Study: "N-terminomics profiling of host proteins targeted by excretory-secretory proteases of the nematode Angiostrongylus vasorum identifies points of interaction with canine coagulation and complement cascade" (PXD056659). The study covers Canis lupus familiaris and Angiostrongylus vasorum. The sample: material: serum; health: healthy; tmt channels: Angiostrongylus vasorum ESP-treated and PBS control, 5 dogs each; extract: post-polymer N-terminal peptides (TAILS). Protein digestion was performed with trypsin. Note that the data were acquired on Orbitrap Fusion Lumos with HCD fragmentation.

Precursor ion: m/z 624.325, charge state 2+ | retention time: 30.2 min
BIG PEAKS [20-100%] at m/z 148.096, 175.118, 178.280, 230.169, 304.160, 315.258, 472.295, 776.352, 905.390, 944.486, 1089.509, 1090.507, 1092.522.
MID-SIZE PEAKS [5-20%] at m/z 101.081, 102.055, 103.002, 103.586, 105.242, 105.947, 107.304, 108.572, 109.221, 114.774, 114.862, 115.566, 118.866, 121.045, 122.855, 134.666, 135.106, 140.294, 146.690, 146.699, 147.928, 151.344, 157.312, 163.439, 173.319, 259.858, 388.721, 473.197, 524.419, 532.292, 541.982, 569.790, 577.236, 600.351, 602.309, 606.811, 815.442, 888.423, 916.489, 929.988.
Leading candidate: (+229.16)-IEQTNEER
Match probability: 99%
Explained intensity: 40%; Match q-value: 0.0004; Protein match: Clusterin (CLU, P25473); Measured neutral mass: 1246.635 Da; Peptide ends: one end was not made by the enzyme
Fragment annotation: y1 (175.118), y2 (304.160), cleaved tag (230.169), y7 (905.390), b2 (472.295), b6 (944.486), a1 (315.258), y6 (776.352), b5 (815.442), b3 (600.351), a6 (916.489), internal-EQTN (473.197), imm. E (102.055)